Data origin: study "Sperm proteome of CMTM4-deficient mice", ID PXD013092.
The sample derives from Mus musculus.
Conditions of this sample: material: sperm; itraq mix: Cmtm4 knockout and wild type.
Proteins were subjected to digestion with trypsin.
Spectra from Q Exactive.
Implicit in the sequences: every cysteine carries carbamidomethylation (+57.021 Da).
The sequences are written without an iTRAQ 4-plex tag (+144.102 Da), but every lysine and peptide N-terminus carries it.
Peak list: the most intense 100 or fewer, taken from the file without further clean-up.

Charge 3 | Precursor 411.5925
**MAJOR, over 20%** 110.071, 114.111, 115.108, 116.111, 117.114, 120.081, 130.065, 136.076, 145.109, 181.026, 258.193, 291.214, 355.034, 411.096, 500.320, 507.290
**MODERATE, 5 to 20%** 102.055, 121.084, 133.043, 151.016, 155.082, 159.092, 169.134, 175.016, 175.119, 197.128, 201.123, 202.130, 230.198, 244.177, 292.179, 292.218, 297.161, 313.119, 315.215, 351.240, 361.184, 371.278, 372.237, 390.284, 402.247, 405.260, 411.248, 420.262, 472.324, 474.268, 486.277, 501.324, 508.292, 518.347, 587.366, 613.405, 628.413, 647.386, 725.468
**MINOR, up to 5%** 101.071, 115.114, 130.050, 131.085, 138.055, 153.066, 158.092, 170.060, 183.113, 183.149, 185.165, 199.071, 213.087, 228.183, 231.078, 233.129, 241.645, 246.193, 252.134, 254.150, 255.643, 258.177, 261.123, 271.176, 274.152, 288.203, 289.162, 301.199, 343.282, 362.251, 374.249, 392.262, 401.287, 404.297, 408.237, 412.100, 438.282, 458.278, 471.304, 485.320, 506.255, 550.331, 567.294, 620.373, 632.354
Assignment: LIEILSEK
Confidence in the match: 0.99
Runners-up: none
PTMs: only the fixed ones | Mass error: -6.0 ppm | Matched intensity: 50% | Bonds covered: 7 of 7 | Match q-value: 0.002 | Protein match: Ribosome-binding protein 1 (Rrbp1, Q99PL5) | Position in protein: 873-880 | Species: Mus musculus | Measured neutral mass: 1231.756 Da | Residues whose order the peaks leave open: none
Identified fragments:
102.055,imm E
114.111,reporter ion
115.108,reporter ion
115.114,reporter ion
116.111,reporter ion
117.114,reporter ion
145.109,whole tag
230.198,a1
254.150,y3++
258.193,b1
291.214,y1
292.218,y1 isotope
343.282,a2
371.278,b2
402.247,y2-H2O
420.262,y2
472.324,a3
500.320,b3
501.324,b3 isotope
507.290,y3
508.292,y3 isotope
613.405,b4
620.373,y4